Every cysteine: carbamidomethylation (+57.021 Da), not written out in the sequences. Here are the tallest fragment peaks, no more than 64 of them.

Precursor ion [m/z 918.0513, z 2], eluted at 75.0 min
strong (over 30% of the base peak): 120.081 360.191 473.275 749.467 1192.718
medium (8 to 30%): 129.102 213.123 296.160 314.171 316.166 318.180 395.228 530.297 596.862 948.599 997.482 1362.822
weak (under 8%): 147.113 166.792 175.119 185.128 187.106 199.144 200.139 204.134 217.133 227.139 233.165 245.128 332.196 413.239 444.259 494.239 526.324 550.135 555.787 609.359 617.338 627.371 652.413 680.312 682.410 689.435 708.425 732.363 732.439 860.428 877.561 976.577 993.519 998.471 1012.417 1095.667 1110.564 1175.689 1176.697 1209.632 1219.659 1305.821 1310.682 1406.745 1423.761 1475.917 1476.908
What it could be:
1. (ac)-AVFLGIPFAKPPLGPLR (0.99)
PTMs: acetylation on the N-terminus; Formula: C91H143N21O19; Monoisotopic mass: 1834.0869 Da; Cleavages seen: 11 of 16; Species: Homo sapiens; Neutral mass: 1834.088 Da; Stretches of unproven order: A1-V2, P12-L16
Fragment assignments: {"y11": 1192.718, "b3": 360.191, "immonium F": 120.081, "y7": 749.467, "b4": 473.275, "b5": 530.297, "y13": 1362.822, "int(FLG)": 318.180, "y11²⁺": 596.862, "y9": 948.599, "b2": 213.123, "int(PFA)": 316.166, "int(AK)": 200.139, "int(PF)": 245.128, "int(PFAK)": 444.259, "y7-NH3": 732.439, "y6": 652.413, "a3": 332.196, "y8": 877.561, "y10": 1095.667, "int(PF-CO)": 217.133, "y14 M+1": 1476.908, "y11-NH3 M+1": 1176.697, "y11-NH3": 1175.689, "y14": 1475.917, "a2": 185.128, "y1": 175.119}

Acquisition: The biological source of the sample is Homo sapiens. Tandem mass spectra were obtained by HCD.